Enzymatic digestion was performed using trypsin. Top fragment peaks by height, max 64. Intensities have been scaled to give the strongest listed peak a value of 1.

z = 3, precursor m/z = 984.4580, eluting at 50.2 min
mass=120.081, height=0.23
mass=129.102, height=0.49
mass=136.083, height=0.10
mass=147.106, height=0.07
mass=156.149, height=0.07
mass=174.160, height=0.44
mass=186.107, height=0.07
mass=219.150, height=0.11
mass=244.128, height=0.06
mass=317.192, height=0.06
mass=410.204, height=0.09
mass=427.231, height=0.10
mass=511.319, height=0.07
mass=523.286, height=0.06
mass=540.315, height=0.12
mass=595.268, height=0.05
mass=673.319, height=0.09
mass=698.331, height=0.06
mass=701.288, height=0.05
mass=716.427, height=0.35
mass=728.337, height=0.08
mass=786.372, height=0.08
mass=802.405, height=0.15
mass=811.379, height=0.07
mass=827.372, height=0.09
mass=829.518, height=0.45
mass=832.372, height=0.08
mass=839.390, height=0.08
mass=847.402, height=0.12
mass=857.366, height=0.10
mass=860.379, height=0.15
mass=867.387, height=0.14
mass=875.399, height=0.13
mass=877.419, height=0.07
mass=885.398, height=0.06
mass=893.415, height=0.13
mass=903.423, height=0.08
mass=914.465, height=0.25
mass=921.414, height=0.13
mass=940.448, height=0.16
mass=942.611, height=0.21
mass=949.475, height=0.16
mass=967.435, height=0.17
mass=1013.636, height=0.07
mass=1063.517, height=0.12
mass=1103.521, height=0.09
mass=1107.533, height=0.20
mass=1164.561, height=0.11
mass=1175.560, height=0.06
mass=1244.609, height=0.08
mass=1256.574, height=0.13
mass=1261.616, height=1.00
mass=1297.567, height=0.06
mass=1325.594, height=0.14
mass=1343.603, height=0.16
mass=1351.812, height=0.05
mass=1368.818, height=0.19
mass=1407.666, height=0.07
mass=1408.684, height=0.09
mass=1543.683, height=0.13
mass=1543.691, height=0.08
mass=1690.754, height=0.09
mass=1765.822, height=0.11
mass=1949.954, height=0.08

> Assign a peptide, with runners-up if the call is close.
#1 FVQDAHELYH[Oxidation]SEAFPTNFQDLEAAR: probable, 90%

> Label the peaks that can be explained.
  1261.62 y11
  120.08 imm. F
  1343.60 b11
  940.45 b8
  949.48 y8
  802.41 y7
  1325.59 b11-H2O
  1543.68 b13
  1256.57 b10
  1063.52 y9
  1164.56 y10
  219.15 a2
  1103.52 b9
  1690.75 b14
  1408.68 y12
  827.37 b7
  839.39 y15-H2O^2
  1244.61 y11-NH3
  885.40 b15-H2O^2
  698.33 b6
  317.19 y3

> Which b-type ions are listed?
b6, b7, b8, b9, b10, b11, b13 and b14.

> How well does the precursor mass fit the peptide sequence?
A theoretical m/z of 984.4580 puts the error at 0.0 ppm.

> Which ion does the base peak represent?
What appears at m/z 1261.616 is y11, namely the last 11 residues (PTNFQDLEAAR), charge 1+.

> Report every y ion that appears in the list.
y3, y7, y8, y9, y10, y11 and y12.